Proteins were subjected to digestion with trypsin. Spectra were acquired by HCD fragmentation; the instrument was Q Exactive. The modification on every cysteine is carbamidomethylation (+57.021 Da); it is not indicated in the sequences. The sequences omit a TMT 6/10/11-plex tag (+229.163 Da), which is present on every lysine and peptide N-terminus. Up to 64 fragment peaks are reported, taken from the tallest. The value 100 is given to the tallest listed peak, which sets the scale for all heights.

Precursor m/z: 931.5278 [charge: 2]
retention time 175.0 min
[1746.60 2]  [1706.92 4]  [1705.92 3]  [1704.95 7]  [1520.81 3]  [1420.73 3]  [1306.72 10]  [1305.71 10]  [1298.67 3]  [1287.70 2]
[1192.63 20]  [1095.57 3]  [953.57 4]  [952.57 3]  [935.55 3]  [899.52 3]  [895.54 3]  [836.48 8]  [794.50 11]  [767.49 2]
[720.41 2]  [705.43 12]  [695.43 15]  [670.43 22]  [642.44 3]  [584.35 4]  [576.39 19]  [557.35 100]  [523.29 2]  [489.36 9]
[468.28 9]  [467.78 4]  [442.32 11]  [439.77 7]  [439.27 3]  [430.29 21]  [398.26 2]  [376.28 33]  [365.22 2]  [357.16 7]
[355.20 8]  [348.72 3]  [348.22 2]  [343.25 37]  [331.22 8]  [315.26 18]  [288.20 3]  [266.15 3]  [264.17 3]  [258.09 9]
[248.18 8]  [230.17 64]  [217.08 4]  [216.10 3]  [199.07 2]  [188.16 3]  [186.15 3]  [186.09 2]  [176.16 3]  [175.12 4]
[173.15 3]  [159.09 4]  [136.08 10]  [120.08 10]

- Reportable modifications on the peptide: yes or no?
  Nope.

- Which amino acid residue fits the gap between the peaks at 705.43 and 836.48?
  The spacing comes out at 131.05. That corresponds to methionine (M), residue mass 131.04.

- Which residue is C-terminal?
  Lysine (K).

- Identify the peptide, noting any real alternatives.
  LVDLPCVMESLK
Conf.: firm, 99%

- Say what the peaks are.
  internal ES-H2O at 199.07; internal ES at 217.08; whole tag at 230.17; internal PC at 258.09; a1 at 315.26; b1 at 343.25; internal PCV at 357.16; y1 at 376.28; b2 at 442.32; y2 at 489.36; b3 at 557.35; y3 at 576.39; a4 at 642.44; b4 at 670.43; y4 at 705.43; b5 at 767.49; y5 at 836.48; y6 at 935.55; y7 at 1095.57; y8 at 1192.63; y9-H2O at 1287.70; y9 at 1305.71; y9 isotope at 1306.72; y10 at 1420.73

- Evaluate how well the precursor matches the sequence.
  Theoretical m/z 931.5302; mass error -2.6 ppm.

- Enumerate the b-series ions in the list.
  b1, b2, b3, b4 and b5.